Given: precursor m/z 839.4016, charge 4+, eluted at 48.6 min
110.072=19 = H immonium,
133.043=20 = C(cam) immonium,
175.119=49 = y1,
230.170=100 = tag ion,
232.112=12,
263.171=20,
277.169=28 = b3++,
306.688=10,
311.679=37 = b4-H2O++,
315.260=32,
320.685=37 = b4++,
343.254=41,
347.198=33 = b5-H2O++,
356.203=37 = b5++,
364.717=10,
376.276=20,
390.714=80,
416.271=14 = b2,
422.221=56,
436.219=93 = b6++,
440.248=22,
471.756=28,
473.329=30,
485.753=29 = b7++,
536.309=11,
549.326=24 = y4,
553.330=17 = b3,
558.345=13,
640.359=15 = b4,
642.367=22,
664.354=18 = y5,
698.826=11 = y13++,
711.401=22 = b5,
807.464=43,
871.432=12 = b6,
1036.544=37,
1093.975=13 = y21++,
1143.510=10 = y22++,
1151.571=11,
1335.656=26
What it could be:
* [TMT6plex]-VSHSAC[Carbamidomethyl]VVVSGTESEAESSSGGELDDAFRR	good, 90%
Share of listed intensity explained: 55%
Cleavages seen: 12 of 29
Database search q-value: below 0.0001
Species: Mus musculus
Neutral mass: 3353.577 Da

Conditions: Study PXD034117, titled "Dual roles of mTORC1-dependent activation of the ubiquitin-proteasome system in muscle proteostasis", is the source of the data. The sample analysed here came from Mus musculus. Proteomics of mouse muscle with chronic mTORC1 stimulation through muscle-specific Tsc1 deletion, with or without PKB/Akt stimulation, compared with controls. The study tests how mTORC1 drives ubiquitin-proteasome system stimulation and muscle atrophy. Sample conditions: material: skeletal muscle. Digest: trypsin. The experiment used Q Exactive HF as its mass spectrometer.